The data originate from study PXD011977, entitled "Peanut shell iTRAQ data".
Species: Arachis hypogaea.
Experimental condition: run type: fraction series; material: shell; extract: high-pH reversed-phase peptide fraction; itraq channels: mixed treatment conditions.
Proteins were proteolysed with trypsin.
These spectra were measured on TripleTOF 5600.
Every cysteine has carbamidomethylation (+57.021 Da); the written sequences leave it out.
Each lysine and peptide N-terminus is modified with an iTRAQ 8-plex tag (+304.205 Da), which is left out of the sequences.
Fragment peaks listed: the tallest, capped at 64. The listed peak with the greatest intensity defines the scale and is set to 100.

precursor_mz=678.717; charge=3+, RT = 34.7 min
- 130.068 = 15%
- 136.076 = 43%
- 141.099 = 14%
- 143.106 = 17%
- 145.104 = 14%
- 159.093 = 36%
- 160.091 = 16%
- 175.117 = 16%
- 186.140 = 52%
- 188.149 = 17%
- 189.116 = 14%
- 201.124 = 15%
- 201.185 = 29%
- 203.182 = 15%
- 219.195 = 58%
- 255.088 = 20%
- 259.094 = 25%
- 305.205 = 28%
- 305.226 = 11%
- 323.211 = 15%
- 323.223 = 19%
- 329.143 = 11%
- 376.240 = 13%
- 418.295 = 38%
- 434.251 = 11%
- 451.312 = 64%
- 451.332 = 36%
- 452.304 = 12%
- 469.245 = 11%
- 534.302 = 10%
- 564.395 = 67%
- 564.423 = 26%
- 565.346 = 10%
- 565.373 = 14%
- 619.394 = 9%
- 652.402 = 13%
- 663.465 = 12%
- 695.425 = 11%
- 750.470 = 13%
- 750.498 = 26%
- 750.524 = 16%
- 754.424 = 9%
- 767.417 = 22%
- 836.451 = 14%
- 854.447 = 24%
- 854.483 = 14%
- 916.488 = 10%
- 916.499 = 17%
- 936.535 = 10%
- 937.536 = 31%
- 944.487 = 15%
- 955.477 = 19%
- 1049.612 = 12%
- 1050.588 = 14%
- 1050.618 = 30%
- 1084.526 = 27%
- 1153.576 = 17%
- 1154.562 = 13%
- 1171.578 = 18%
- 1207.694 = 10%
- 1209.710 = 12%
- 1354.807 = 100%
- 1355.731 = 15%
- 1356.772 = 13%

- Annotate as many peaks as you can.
  451.312: y1 +K
564.395: y2 +L
663.465: y3 +V
750.498: y4 +S
418.295: b1 +L
565.373: b2 +F
652.402: b3 +S
767.417: b4 +D
854.447: b5 +S
955.477: b6 +T
1084.526: b7 +E
1171.578: b8 +S
836.451: b5-H2O
1153.576: b8-H2O

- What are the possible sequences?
  1. LFSDSTESISVLK (prob. 0.99)

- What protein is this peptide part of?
  Exocyst complex component Sec8 (Ahy_B09g098885, A0A444XSD6), residues 89 to 101 (not unique: other genes encoding it, 2).

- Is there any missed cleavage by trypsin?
  Zero missed sites.

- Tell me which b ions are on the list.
  b1, b2, b3, b4, b5, b6, b7 and b8.

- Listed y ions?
  y1, y2, y3 and y4.